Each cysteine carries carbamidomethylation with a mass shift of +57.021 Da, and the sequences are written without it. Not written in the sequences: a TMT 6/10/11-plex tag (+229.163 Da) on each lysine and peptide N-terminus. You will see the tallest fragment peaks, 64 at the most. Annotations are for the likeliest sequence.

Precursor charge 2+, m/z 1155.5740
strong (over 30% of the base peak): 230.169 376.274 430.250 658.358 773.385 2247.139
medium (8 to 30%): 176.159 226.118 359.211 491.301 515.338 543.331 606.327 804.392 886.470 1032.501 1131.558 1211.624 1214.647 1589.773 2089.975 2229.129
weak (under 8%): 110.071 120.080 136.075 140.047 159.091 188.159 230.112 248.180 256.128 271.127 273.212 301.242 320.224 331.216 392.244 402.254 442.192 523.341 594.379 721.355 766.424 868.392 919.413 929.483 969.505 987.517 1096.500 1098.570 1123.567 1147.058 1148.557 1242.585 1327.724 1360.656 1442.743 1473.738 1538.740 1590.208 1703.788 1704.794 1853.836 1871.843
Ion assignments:
| m/z | ion |
|---|---|
| 230.112 | internal TQ |
| 230.169 | intact tag |
| 331.216 | a1 |
| 359.211 | b1 |
| 376.274 | y1 |
| 402.254 | a2 |
| 430.250 | b2 |
| 491.301 | y2 |
| 515.338 | a3 |
| 543.331 | b3 |
| 606.327 | y3 |
| 658.358 | b4 |
| 721.355 | y4 |
| 773.385 | b5 |
| 804.392 | y5-64 |
| 868.392 | y5 |
| 886.470 | b6 |
| 919.413 | y6-64 |
| 969.505 | b7-18 |
| 987.517 | b7 |
| 1032.501 | y7-64 |
| 1096.500 | y7 |
| 1123.567 | p-64(2+) |
| 1147.058 | p-17(2+) |
| 1214.647 | b9 |
| 1327.724 | b10 |
| 1442.743 | b11 |
| 1589.773 | b12 |
Best match: EAIDDLTQVIDM(+15.99)DDDK
Confidence: high
Competing matches: -
Modifications: oxidation on M12
Neutral mass: 2309.133 Da
Order not fixed by the main ion series: Q8-V9

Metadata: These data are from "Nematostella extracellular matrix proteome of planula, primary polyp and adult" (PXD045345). Sample from Nematostella vectensis. Proteolysis was carried out with trypsin. Mass spectrometer: Q Exactive.